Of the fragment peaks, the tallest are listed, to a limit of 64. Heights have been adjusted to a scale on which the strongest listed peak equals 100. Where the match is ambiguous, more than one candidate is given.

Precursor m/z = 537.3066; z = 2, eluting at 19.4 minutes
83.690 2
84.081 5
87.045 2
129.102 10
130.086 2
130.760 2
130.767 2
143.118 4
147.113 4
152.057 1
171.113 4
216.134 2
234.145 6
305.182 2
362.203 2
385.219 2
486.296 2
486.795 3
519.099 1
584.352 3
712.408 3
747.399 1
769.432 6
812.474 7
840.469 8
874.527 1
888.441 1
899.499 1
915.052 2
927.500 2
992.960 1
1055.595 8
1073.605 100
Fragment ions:
147.113 y1
234.145 y2
305.182 y3
362.203 y4
747.399 y8
584.352 b6
712.408 b7
769.432 b8
385.219 b8^2
840.469 b9
927.500 b10
129.102 y1-18
130.086 y1-17
216.134 y2-18
812.474 a9
1073.605 prec
84.081 immonium K-17
Top hit: GRISVAQGASK (98%)
Modifications: none
Chemical formula: C44H80N16O15
Monoisotopic mass: 1072.5989 Da
Protein's organism: Homo sapiens

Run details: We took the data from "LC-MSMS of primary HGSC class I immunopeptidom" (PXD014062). Taxon: Homo sapiens. Recorded for this sample: material: ovarian tumor tissue; clinical group: high-grade serous ovarian carcinoma; extract: MHC class I immunoprecipitated peptides (W6/32). Enzyme field: none; sample not digested. What were the spectra measured on? Q Exactive HF.